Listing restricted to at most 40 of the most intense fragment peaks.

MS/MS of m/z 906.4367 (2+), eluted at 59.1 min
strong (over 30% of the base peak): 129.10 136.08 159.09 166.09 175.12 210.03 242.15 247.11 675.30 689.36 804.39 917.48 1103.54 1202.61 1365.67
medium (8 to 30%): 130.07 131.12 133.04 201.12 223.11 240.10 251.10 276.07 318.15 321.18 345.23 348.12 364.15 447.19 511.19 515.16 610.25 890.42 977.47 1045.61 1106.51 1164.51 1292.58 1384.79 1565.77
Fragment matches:
175.12	y1+
345.23	y3+
689.36	y7+
804.39	y8+
917.48	y9+
1103.54	y10+
1202.61	y11+
1365.67	y12+
1565.77	y14+
247.11	b2+
318.15	b3+
447.19	b4+
610.25	b5+
348.12	internal-M[Oxidation]AE
364.15	internal-AEY
511.19	internal-M[Oxidation]AEY
136.08	imm Y
159.09	imm W
Rank 1: VM[Oxidation]AEYVWIDGTGEGLR (0.99)
Modified residues: oxidation on M2
Molecular formula: C80H122N20O26S
Calculated monoisotopic mass: 1810.8560 Da
Cleavages seen: 10 of 15
Protein match: Glutamine synthetase (RRG08_006191, A0AAE1DS40)
Species: Elysia crispata
Measured neutral mass: 1810.859 Da
Stretches of unproven order: V1-M2, G10-E13, G14-L15

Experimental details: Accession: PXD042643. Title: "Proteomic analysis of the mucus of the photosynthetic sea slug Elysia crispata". Organism: Elysia crispata. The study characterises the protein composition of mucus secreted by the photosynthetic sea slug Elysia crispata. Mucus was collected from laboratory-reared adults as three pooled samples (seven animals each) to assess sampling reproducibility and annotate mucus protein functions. Mucus extracted in Tris/urea/SDS buffer, reduced, alkylated, acetone-precipitated; SDS-PAGE, in-gel trypsin digestion; nanoLC (EASY-Spray C18, 120 min gradient) on Q Exactive Orbitrap MS/MS. Recorded for this sample: material: mucus; time: adult. The proteins were cleaved with trypsin. Precursors were fragmented using HCD; instrument: Q Exactive.